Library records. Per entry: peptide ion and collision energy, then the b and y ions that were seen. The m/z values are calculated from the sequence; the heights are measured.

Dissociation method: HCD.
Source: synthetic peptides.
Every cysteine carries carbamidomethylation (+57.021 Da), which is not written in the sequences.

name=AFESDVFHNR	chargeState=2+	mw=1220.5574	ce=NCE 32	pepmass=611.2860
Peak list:
	175.119 | 21 = y1
	219.113 | 63 = b2
	289.162 | 22 = y2
	348.155 | 15 = b3
	394.196 | 5 = y6^2
	426.221 | 44 = y3
	437.712 | 21 = y7^2
	502.233 | 21 = y8^2
	550.214 | 11 = b5
	573.289 | 59 = y4
	575.767 | 21 = y9^2
	672.358 | 48 = y5
	787.385 | 32 = y6
	874.417 | 100 = y7
	1003.459 | 88 = y8
//

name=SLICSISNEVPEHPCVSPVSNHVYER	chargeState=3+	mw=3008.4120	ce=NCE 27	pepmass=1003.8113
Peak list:
	201.123 | 43 = b2
	474.238 | 18 = b4
	550.778 | 17 = y9^2
	561.270 | 17 = b5
	953.947 | 100 = y16^2
	955.443 | 45 = b17^2
	1003.481 | 44 = y17^2
	1003.496 | 44 = y8
	1125.024 | 28 = y19^2
	1168.540 | 72 = y20^2
	1268.598 | 30 = y22^2
	1348.613 | 41 = y23^2
	1543.732 | 23 = y13
//

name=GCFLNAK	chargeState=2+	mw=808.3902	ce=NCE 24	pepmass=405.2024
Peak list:
	147.113 | 3 = y1
	218.059 | 33 = b2
	218.150 | 6 = y2
	296.676 | 1 = y5^2
	332.193 | 14 = y3
	365.128 | 4 = b3
	376.692 | 11 = y6^2
	445.277 | 23 = y4
	478.212 | 1 = b4
	592.345 | 100 = y5
	663.292 | 1 = b6
	752.376 | 1 = y6
//

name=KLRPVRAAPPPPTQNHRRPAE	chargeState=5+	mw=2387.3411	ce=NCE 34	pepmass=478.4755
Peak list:
	148.060 | 5 = y1
	219.098 | 1 = y2
	242.186 | 2 = b2
	248.174 | 1 = b4^2
	274.520 | 1 = b7^3
	298.199 | 24 = b8^3
	316.150 | 1 = y3
	330.550 | 100 = b9^3
	362.901 | 4 = b10^3
	375.758 | 1 = b6^2
	383.209 | 1 = y6^2
	395.252 | 1 = b11^3
	398.287 | 1 = b3
	402.543 | 1 = y10^3
	411.277 | 1 = b7^2
	434.894 | 1 = y11^3
	440.231 | 1 = y7^2
	446.796 | 73 = b8^2
	461.286 | 1 = b13^3
	472.251 | 2 = y4
	495.322 | 18 = b9^2
	504.260 | 3 = y8^2
	543.848 | 3 = b10^2
	554.784 | 9 = y9^2
	592.375 | 1 = b11^2
	603.310 | 85 = y10^2
	651.837 | 21 = y11^2
	700.363 | 1 = y12^2
	765.411 | 1 = y6
//

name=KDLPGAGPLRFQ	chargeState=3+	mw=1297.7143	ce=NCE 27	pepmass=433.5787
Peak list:
	147.076 | 7 = y1
	227.637 | 1 = b4^2
	244.129 | 2 = b2
	256.147 | 2 = b5^2
	291.666 | 9 = b6^2
	294.145 | 5 = y2
	320.177 | 3 = b7^2
	330.695 | 100 = y5^2
	357.213 | 13 = b3
	359.206 | 29 = y6^2
	368.703 | 1 = b8^2
	394.724 | 1 = y7^2
	423.235 | 2 = y8^2
	450.246 | 20 = y3
	471.761 | 4 = y9^2
	503.296 | 4 = b10^2
	511.287 | 65 = b5
	563.330 | 44 = y4
	582.325 | 18 = b6
	639.346 | 22 = b7
	660.383 | 53 = y5
	717.404 | 24 = y6
	788.441 | 2 = y7
	845.463 | 3 = y8
//

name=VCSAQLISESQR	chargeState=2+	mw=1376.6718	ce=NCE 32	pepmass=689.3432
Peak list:
	175.119 | 16 = y1
	260.106 | 40 = b2
	347.138 | 21 = b3
	390.210 | 14 = y3
	519.252 | 11 = y4
	606.284 | 50 = y5
	719.368 | 70 = y6
	832.452 | 49 = y7
	960.511 | 45 = y8
	1031.548 | 30 = y9
	1118.580 | 100 = y10
//

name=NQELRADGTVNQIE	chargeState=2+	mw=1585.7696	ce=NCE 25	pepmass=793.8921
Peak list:
	148.060 | 7 = y1
	243.109 | 34 = b2
	261.145 | 16 = y2
	372.151 | 5 = b3
	389.203 | 5 = y3
	485.235 | 4 = b4
	493.239 | 5 = b9^2
	503.246 | 9 = y4
	542.773 | 4 = b10^2
	599.794 | 22 = b11^2
	608.320 | 26 = y11^2
	641.337 | 8 = b5
	663.823 | 100 = b12^2
	712.374 | 8 = b6
	720.365 | 28 = b13^2
	760.384 | 3 = y7
	827.401 | 12 = b7
	884.422 | 5 = b8
	985.470 | 12 = b9
	1084.538 | 47 = b10
	1102.549 | 3 = y10
	1198.581 | 19 = b11
	1215.633 | 2 = y11
	1326.640 | 16 = b12
	1344.675 | 4 = y12
//

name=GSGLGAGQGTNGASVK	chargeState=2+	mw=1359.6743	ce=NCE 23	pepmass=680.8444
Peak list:
	147.113 | 13 = y1
	202.082 | 4 = b3
	246.181 | 7 = y2
	315.166 | 28 = b4
	333.213 | 19 = y3
	372.188 | 13 = b5
	404.250 | 2 = y4
	443.225 | 26 = b6
	461.272 | 7 = y5
	495.254 | 2 = y11^2
	500.246 | 5 = b7
	523.765 | 21 = y12^2
	575.315 | 12 = y6
	580.307 | 31 = y13^2
	608.818 | 42 = y14^2
	628.305 | 17 = b8
	652.334 | 6 = y15^2
	676.362 | 9 = y7
	685.326 | 4 = b9
	733.384 | 65 = y8
	786.374 | 1 = b10
	861.442 | 22 = y9
	900.417 | 5 = b11
	918.464 | 100 = y10
	989.501 | 35 = y11
	1028.476 | 8 = b13
	1046.522 | 100 = y12
	1115.508 | 2 = b14
	1214.576 | 5 = b15
//

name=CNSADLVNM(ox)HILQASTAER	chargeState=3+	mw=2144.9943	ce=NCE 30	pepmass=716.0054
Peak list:
	175.119 | 15 = y1
	275.081 | 46 = b2
	362.113 | 29 = b3
	476.246 | 4 = y4
	548.177 | 3 = b5
	563.304 | 27 = y10^2
	634.315 | 33 = y6
	636.822 | 9 = y11^2
	661.261 | 4 = b6
	693.843 | 41 = y12^2
	743.378 | 34 = y13^2
	762.374 | 43 = y7
	799.920 | 29 = y14^2
	857.433 | 43 = y15^2
	875.458 | 100 = y8
	892.952 | 24 = y16^2
	936.468 | 42 = y17^2
	988.542 | 35 = y9
	993.489 | 4 = y18^2
	1125.601 | 23 = y10
	1386.679 | 5 = y12
//

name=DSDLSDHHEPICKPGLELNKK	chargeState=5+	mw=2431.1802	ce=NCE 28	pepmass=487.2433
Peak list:
	147.113 | 34 = y1
	203.066 | 38 = b2
	251.671 | 9 = y4^2
	318.093 | 16 = b3
	389.251 | 8 = y3
	449.771 | 33 = y8^2
	466.271 | 52 = y12^3
	502.335 | 9 = y4
	593.834 | 25 = y10^2
	600.658 | 17 = y15^3
	668.011 | 100 = y17^3
	698.903 | 48 = y12^2
	898.536 | 15 = y8
//

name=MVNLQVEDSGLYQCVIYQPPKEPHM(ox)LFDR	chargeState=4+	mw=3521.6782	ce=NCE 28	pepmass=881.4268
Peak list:
	175.119 | 24 = y1
	231.116 | 20 = b2
	345.159 | 55 = b3
	458.243 | 18 = b4
	466.226 | 13 = y7^2
	550.298 | 4 = y4
	586.302 | 13 = b5
	594.795 | 2 = y9^2
	629.326 | 3 = y15^3
	643.322 | 13 = y10^2
	685.370 | 10 = b6
	691.848 | 100 = y11^2
	779.710 | 6 = y18^3
	814.413 | 5 = b7
	817.405 | 3 = y19^3
	836.412 | 6 = y20^3
	837.409 | 19 = y13^2
	865.423 | 5 = y21^3
	893.951 | 20 = y14^2
	931.445 | 14 = y7
	943.485 | 18 = y15^2
	1016.472 | 6 = b9
	1023.500 | 22 = y16^2
	1060.488 | 6 = y8
	1073.493 | 9 = b10
	1087.530 | 13 = y17^2
	1169.061 | 15 = y18^2
	1186.577 | 8 = b11
	1188.583 | 5 = y9
	1225.603 | 5 = y19^2
	1254.114 | 5 = y20^2
	1285.636 | 6 = y10
	1297.630 | 5 = y21^2
	1349.641 | 3 = b12
	1355.144 | 4 = y22^2
	1382.688 | 28 = y11
	1419.665 | 5 = y23^2
	1673.810 | 3 = y13
//

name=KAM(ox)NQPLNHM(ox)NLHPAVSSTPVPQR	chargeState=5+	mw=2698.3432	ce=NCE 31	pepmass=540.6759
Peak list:
	175.119 | 11 = y1
	200.139 | 1 = b2
	200.619 | 10 = y3^2
	295.142 | 1 = b5^2
	298.679 | 7 = y5^2
	303.178 | 4 = y2
	343.668 | 1 = b6^2
	347.175 | 1 = b3
	400.230 | 100 = y3
	457.232 | 1 = b8^2
	499.299 | 4 = y4
	521.250 | 4 = b13^3
	525.761 | 2 = b9^2
	553.601 | 1 = b14^3
	577.280 | 17 = b15^3
	596.352 | 18 = y5
	599.279 | 1 = b10^2
	610.303 | 17 = b16^3
	634.320 | 3 = y17^3
	639.314 | 12 = b17^3
	668.324 | 2 = b18^3
	686.329 | 1 = b6
	702.007 | 1 = b19^3
	712.842 | 3 = b12^2
	767.381 | 3 = b21^3
	781.372 | 11 = b13^2
	799.413 | 1 = b7
	842.418 | 1 = b23^3
	865.417 | 1 = b15^2
	913.456 | 1 = b8
	914.951 | 1 = b16^2
	958.467 | 1 = b17^2
//

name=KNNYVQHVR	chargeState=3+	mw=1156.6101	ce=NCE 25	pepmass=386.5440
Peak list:
	175.119 | 50 = y1
	206.127 | 18 = y3^2
	270.156 | 5 = y4^2
	274.187 | 35 = y2
	357.188 | 9 = b3
	401.222 | 8 = y6^2
	411.246 | 100 = y3
	458.243 | 7 = y7^2
	515.265 | 36 = y8^2
	520.251 | 30 = b4
	539.305 | 91 = y4
	619.320 | 20 = b5
	638.373 | 28 = y5
	747.378 | 6 = b6
	801.437 | 14 = y6
//